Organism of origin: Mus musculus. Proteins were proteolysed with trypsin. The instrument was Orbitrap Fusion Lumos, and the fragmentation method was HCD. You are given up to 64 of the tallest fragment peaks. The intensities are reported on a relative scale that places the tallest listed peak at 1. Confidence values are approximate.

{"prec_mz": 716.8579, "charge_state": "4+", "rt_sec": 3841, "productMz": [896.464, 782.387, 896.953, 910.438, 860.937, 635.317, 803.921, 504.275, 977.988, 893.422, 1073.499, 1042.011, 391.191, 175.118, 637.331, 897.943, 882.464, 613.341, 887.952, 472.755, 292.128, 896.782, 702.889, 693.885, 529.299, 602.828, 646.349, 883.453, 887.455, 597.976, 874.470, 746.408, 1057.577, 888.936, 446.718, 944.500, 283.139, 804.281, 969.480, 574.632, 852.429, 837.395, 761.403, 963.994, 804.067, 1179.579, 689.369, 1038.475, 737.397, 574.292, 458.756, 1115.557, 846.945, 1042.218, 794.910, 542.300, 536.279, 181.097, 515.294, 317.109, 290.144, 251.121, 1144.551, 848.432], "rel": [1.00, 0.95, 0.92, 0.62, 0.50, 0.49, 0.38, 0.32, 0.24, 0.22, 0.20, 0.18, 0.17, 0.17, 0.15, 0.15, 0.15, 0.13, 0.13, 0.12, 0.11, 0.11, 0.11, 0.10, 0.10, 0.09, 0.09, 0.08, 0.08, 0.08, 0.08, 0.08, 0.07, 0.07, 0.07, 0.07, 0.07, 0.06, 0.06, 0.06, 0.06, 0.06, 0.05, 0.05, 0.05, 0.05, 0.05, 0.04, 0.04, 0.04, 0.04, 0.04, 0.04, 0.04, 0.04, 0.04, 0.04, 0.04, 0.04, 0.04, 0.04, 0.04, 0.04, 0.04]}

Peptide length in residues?
24 residues.

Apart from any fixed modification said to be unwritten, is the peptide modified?
Nope.

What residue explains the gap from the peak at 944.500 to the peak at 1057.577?
The gap amounts to 113.077; the matching residue is leucine or isoleucine (L/I) at residue mass 113.084.

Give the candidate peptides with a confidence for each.
KRQEAPPHIFSISDNAYQFMLTDR 0.99

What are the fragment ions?
y1 +R (175.118), y2 +D (290.144), y3 +T (391.191), y4 +L (504.275), y5 +M (635.317), y6 +F (782.387), y7 +Q (910.438), y8 +Y (1073.499), y9 +A (1144.551), b4 (542.300), b5 +A (613.341), b8 +PPH (944.500), b8++ (472.755), b9 +I (1057.577), b9++ (529.299), b10++ +F (602.828), b11++ +S (646.349), b12++ +I (702.889), b13++ +S (746.408), b14++ +D (803.921), b14+++ (536.279), b15++ +N (860.937), b15+++ (574.292), b16++ +A (896.464), b16+++ (597.976), b17++ +Y (977.988), b18++ +Q (1042.011), b19++ +F (1115.557), y7-NH3 (893.422), y7-H2O++ (446.718), b11-H2O++ (637.331), b12-H2O++ (693.885), b13-H2O++ (737.397), b14-H2O++ (794.910), b15-NH3++ (852.429), b16-H2O++ (887.455), b16-NH3++ (887.952), b17-NH3++ (969.480), internal YQ (292.128), internal SDN (317.109), b15+++ iso1 (574.632)

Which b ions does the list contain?
b4, b5, b8, b9, b10, b11, b12, b13, b14, b15, b16, b17, b18 and b19.